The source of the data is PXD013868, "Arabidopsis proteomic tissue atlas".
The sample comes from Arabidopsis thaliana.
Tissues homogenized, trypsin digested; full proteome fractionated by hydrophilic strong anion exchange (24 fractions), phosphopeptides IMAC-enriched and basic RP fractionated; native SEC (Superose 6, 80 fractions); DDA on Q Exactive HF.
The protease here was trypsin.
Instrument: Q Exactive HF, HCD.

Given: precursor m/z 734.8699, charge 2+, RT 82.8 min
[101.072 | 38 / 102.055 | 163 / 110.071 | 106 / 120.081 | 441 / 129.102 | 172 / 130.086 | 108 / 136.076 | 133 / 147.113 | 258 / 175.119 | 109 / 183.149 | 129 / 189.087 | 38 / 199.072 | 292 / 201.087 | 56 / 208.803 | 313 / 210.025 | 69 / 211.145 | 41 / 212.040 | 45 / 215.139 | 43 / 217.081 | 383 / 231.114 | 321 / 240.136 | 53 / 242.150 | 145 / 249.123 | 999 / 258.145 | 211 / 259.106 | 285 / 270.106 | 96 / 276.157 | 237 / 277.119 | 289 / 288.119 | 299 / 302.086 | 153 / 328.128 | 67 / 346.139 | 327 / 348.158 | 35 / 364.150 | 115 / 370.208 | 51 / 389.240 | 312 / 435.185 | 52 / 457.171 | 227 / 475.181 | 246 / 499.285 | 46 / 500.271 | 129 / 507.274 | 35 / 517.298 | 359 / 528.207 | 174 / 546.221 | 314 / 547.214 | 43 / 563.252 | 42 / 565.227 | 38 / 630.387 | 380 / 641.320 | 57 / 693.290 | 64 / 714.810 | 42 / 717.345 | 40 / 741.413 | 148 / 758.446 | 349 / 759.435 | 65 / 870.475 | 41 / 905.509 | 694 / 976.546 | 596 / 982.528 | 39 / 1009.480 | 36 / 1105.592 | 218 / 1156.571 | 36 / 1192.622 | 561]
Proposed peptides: {"EFSEAFQLQIEK": "near certain, 99%"}
Mods: none; Theoretical neutral mass: 1467.7246 Da; Precursor error: +0.5 ppm; Intensity explained: 79%; Cleavages seen: 10 of 11; Observed mass: 1467.725 Da; Order not fixed by the main ion series: E1-F2
Marked peaks:
[101.072 | 38 <immonium Q> / 102.055 | 163 <a1> / 110.071 | 106 <n/a> / 120.081 | 441 <immonium F> / 129.102 | 172 <y1-H2O> / 130.086 | 108 <y1-NH3> / 136.076 | 133 <n/a> / 147.113 | 258 <y1> / 175.119 | 109 <n/a> / 183.149 | 129 <n/a> / 189.087 | 38 <int SE-CO> / 199.072 | 292 <int SE-H2O> / 201.087 | 56 <int EA> / 208.803 | 313 <n/a> / 210.025 | 69 <n/a> / 211.145 | 41 <n/a> / 212.040 | 45 <n/a> / 215.139 | 43 <n/a> / 217.081 | 383 <int SE> / 231.114 | 321 <n/a> / 240.136 | 53 <n/a> / 242.150 | 145 <int QL> / 249.123 | 999 <a2> / 258.145 | 211 <y2-H2O> / 259.106 | 285 <b2-H2O> / 270.106 | 96 <int SEA-H2O> / 276.157 | 237 <y2> / 277.119 | 289 <b2> / 288.119 | 299 <int SEA> / 302.086 | 153 <n/a> / 328.128 | 67 <n/a> / 346.139 | 327 <b3-H2O> / 348.158 | 35 <int EAF> / 364.150 | 115 <b3> / 370.208 | 51 <int QLQ> / 389.240 | 312 <y3> / 435.185 | 52 <int FSEA> / 457.171 | 227 <n/a> / 475.181 | 246 <b4-H2O> / 499.285 | 46 <y4-H2O> / 500.271 | 129 <y4-NH3> / 507.274 | 35 <n/a> / 517.298 | 359 <y4> / 528.207 | 174 <n/a> / 546.221 | 314 <b5-H2O> / 547.214 | 43 <n/a> / 563.252 | 42 <n/a> / 565.227 | 38 <n/a> / 630.387 | 380 <y5> / 641.320 | 57 <n/a> / 693.290 | 64 <b6-H2O> / 714.810 | 42 <n/a> / 717.345 | 40 <n/a> / 741.413 | 148 <y6-NH3> / 758.446 | 349 <y6> / 759.435 | 65 <n/a> / 870.475 | 41 <n/a> / 905.509 | 694 <y7> / 976.546 | 596 <y8> / 982.528 | 39 <n/a> / 1009.480 | 36 <n/a> / 1105.592 | 218 <y9> / 1156.571 | 36 <n/a> / 1192.622 | 561 <y10>]